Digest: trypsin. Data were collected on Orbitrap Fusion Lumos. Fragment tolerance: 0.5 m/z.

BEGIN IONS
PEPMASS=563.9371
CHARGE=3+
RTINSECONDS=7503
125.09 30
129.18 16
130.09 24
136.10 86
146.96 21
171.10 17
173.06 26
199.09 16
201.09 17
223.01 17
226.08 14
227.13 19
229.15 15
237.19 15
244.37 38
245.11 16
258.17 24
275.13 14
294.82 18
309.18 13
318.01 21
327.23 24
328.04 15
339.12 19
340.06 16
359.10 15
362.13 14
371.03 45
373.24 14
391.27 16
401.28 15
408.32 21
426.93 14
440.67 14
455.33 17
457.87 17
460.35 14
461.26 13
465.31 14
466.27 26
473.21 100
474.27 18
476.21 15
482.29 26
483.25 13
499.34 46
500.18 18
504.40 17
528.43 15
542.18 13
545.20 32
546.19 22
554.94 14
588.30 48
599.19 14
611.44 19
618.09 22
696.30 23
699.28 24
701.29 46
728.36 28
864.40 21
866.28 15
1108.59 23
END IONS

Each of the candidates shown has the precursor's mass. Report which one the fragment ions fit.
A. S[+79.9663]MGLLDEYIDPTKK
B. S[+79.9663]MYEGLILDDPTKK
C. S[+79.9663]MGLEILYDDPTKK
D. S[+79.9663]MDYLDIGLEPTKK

Option A.

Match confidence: 0.99
Labelled peaks: 146.96 (y1), 275.13 (y2), 473.21 (y4), 237.19 (y4²⁺), 588.30 (y5), 294.82 (y5²⁺), 701.29 (y6), 864.40 (y7), 1108.59 (y9), 554.94 (y9²⁺), 611.44 (y10²⁺), 696.30 (y12²⁺), 359.10 (y3-NH3), 201.09 (b2-H3PO4), 371.03 (b4-H3PO4), 599.19 (b6-H3PO4), 699.28 (b12-H2O²⁺), 136.10 (Imm-Y), 474.27 (y4 isotope)